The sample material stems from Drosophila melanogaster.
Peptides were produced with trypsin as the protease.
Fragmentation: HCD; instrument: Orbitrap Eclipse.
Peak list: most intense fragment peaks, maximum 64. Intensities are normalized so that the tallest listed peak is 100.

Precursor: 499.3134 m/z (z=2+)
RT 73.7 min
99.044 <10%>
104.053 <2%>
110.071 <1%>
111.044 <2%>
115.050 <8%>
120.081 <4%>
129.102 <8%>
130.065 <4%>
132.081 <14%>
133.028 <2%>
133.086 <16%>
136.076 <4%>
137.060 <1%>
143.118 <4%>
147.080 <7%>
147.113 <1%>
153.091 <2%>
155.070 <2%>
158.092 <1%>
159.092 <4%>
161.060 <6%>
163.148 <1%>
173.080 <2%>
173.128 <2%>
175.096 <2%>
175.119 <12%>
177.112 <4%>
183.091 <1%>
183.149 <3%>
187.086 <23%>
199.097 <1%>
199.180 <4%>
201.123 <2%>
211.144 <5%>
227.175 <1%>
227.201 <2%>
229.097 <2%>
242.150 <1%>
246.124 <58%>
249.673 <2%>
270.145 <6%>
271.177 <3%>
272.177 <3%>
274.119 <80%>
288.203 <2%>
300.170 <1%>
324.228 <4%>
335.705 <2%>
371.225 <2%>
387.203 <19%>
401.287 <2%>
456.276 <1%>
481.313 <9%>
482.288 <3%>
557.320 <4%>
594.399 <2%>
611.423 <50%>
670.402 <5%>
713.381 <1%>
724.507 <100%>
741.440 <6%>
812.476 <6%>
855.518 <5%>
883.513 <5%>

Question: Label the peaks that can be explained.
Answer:
175.119,y1
288.203,y2
401.287,y3
249.673,y4(2+)
611.423,y5
724.507,y6
274.119,b2
387.203,b3
158.092,y1-NH3
271.177,y2-NH3
481.313,y4-NH3
594.399,y5-NH3
246.124,a2
183.149,internal LP-CO
199.180,internal LL-CO
211.144,internal LP
227.175,internal LL
272.177,internal WL-CO
300.170,internal WL
324.228,internal LLP
159.092,Imm-W

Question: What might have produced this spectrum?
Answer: SWLLPLLR
P(correct): 0.99
Other contenders: none